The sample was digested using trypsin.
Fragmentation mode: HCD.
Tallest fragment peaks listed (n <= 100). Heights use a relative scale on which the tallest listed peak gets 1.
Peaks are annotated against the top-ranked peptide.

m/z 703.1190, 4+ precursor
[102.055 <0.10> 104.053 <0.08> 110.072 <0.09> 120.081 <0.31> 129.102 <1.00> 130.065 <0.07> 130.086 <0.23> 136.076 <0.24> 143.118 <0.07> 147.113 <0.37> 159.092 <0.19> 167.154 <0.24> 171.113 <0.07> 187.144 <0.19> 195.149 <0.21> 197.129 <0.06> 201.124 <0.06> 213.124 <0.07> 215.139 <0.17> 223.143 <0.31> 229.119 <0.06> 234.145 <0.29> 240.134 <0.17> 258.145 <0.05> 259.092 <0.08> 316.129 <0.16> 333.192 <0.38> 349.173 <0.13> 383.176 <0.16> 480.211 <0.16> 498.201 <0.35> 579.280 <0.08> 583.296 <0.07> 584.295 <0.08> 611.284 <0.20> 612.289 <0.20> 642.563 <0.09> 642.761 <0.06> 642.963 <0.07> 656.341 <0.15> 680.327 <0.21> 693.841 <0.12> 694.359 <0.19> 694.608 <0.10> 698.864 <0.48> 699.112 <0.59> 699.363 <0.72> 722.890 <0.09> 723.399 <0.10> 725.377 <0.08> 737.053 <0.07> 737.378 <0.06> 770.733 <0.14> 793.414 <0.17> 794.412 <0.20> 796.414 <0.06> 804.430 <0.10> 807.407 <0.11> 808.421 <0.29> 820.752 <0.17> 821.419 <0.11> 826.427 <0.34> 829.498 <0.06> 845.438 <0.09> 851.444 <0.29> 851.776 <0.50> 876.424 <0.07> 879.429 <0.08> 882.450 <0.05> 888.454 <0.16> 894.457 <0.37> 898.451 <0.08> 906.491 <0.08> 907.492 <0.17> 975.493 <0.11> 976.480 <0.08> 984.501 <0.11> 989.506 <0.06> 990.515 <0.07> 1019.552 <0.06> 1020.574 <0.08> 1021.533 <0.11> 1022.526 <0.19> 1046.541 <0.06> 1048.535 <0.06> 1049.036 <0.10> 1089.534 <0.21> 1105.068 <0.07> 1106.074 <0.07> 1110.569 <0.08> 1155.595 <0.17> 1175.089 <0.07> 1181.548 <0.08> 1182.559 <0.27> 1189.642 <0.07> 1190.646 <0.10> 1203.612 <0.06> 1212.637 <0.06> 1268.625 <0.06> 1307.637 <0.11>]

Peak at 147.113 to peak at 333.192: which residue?
Taking the difference yields 186.079, in agreement with tryptophan (W), residue mass 186.079.

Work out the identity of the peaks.
129.10 y1-H2O
699.36 y16^3+
699.11 precursor-NH3^4+ iso1
851.78 y20^3+ iso1
698.86 precursor-NH3^4+
333.19 y2
894.46 y21^3+
147.11 y1
826.43 b20^3+
120.08 imm F
808.42 y19^3+
851.44 y20^3+
136.08 imm Y
130.09 y1-NH3
1089.53 y8
159.09 imm W
240.13 b2-H2O
1155.60 y18^2+
888.45 b21^3+
656.34 y15^3+
770.73 y18^3+
975.49 y7
102.06 imm E
1049.04 y16^2+ iso1
804.43 b13^2+
722.89 b12^2+
584.30 b5-NH3
876.42 y6
737.05 y17^3+
1105.07 y17^2+
1048.54 y16^2+
1203.61 y19-NH3^2+
258.15 b2
882.45 b8-H2O

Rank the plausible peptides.
KEELTLEGIRQFYINVEREEWK (secure, 99%)

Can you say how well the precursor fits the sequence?
The mass error is +0.8 ppm, as the calculated m/z is 703.1184.

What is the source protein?
Eukaryotic initiation factor 4A-I (EIF4A1, P60842), residues 238 to 259.

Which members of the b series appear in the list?
b2, b12, b13, b20 and b21.

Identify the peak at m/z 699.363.
For m/z 699.363, the assignment is y16^3+: the last 16 residues (EGIRQFYINVEREEWK), charge 3+.